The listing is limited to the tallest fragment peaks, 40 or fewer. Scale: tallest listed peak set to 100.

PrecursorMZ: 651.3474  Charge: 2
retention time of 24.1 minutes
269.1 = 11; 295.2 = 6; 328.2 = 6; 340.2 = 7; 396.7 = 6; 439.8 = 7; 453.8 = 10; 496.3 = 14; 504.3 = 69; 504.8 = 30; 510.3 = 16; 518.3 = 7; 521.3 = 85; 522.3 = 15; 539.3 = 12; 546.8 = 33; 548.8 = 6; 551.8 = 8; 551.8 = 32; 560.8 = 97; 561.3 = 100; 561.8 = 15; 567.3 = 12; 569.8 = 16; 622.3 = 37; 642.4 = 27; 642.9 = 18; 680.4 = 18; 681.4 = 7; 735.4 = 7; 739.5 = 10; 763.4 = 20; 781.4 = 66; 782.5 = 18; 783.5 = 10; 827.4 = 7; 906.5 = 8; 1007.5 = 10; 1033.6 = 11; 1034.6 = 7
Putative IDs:
- HMAKVLTPELY, 99%
Formula: C60H96N14O16S; Monoisotopic mass: 1300.6849 Da; Precursor mass error: -3.6 ppm; Intensity explained: 61%; Bonds covered: 8 of 10; Protein match: Creatine kinase B-type (CKB, P12277); Position in protein: 29-39; Observed mass: 1300.680 Da; Peptide ends: one end was not made by the enzyme; Residues whose order the peaks leave open: H1-M2, K4-V5
Peak annotations:
  269.1 b2
  295.2 y2
  340.2 b3
  439.8 b8++
  504.3 b9++ or y4-NH3
  521.3 y4
  522.3 y4 M+1
  539.3 a5
  560.8 b10++
  567.3 b5
  622.3 y5
  642.4 precursor-H2O++
  680.4 b6
  681.4 b6 M+1
  735.4 y6
  763.4 b7-H2O
  781.4 b7
  782.5 b7 M+1
  1007.5 b9
  1033.6 y9
  1034.6 y9 M+1

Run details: The sample was prepared from Homo sapiens. Experimental condition: material: neural retina; clinical group: healthy (no visual impairment). Digest: chymotrypsin. Recorded on timsTOF Pro 2. MS2 resolution: low (0.5 m/z tolerance).